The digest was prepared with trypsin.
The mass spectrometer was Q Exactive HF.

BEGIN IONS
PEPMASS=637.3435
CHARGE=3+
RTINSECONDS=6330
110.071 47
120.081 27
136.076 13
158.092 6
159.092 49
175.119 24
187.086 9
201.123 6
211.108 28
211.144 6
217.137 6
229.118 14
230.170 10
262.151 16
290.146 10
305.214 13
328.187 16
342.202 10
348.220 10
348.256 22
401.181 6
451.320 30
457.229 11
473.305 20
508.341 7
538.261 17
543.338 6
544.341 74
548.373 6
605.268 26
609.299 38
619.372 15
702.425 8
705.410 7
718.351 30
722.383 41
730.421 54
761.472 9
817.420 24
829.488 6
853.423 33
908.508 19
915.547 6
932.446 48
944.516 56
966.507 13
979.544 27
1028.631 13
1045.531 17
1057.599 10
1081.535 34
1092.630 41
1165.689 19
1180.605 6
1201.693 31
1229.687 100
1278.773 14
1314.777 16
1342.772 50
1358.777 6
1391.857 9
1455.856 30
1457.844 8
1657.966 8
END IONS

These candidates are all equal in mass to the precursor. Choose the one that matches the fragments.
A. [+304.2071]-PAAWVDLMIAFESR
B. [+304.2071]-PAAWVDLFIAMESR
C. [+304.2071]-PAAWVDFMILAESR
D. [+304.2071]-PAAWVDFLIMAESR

A: [+304.2071]-PAAWVDLMIAFESR.

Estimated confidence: 99%
Peak labels:
| m/z | ion |
|---|---|
| 544.341 | b3 |
| 944.516 | b6 |
| 730.421 | b4 |
| 159.092 | imm W |
| 722.383 | y6 |
| 609.299 | y5 |
| 1081.535 | y9 |
| 853.423 | y7 |
| 120.081 | imm F |
| 175.119 | y1 |
| 473.305 | b2 |
| 538.261 | y4 |
| 262.151 | y2 |
| 328.187 | int VDL |
| 966.507 | y8 |
| 305.214 | cleaved tag |
| 1057.599 | b7 |
| 702.425 | a4 |
| 1180.605 | y10 |
| 401.181 | int WVD |
| 829.488 | b5 |
| 158.092 | y1-NH3 |